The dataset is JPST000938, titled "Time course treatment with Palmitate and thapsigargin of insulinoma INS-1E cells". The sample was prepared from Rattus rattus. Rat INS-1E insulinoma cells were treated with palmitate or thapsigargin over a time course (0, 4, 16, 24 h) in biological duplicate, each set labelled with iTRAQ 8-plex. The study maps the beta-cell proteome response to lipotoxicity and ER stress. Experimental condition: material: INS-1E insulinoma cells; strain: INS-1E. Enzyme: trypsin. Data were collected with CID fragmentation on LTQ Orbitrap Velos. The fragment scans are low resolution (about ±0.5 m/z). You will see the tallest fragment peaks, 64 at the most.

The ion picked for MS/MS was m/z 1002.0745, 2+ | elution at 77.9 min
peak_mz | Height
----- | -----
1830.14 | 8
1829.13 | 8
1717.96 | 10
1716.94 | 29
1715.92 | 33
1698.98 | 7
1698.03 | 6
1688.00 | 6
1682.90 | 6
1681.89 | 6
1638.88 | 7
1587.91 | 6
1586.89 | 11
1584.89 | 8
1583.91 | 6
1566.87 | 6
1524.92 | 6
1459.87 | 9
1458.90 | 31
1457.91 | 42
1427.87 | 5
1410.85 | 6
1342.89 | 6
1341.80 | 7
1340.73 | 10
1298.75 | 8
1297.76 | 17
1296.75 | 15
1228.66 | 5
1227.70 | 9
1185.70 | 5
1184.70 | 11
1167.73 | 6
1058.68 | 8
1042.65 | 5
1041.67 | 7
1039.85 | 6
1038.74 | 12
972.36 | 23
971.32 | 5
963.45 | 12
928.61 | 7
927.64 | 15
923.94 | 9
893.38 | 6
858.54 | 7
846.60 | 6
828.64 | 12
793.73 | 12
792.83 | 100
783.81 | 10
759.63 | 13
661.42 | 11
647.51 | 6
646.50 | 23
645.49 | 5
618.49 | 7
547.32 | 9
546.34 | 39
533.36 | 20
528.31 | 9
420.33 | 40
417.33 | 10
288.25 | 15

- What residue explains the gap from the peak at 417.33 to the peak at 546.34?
  Here the gap is 129.01, a match for glutamate (E) with its residue mass of 129.04.

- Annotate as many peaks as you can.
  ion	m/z
y2	288.25
y3	417.33
b1	420.33
y4-H2O	528.31
b2	533.36
y4	546.34
y4 iso1	547.32
a3	618.49
b3	646.50
b3 iso1	647.51
y5	661.42
b4	759.63
y13^2+	792.83
b5-H2O	828.64
b5	846.60
b12^2+	858.54
b6-H2O	927.64
b6-H2O iso1	928.61
y10-NH3	1227.70
y10-NH3 iso1	1228.66
y11-NH3	1340.73
y11-NH3 iso1	1341.80
b9	1342.89
b10	1457.91
b10 iso1	1458.90
y13-NH3	1566.87
y13	1583.91
b11	1586.89
b11 iso1	1587.91
a12	1688.00
b12-H2O	1698.03
b12-NH3	1698.98
b12	1715.92
b12 iso1	1716.94
b13	1829.13
b13 iso1	1830.14

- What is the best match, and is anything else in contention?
  #1 [iTRAQ8plex]-DLILSVLQRDEELR: 0.99

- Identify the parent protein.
  Synaptotagmin-like protein 4 (Sytl4, Q8VHQ7, Rattus norvegicus), residues 16 to 29.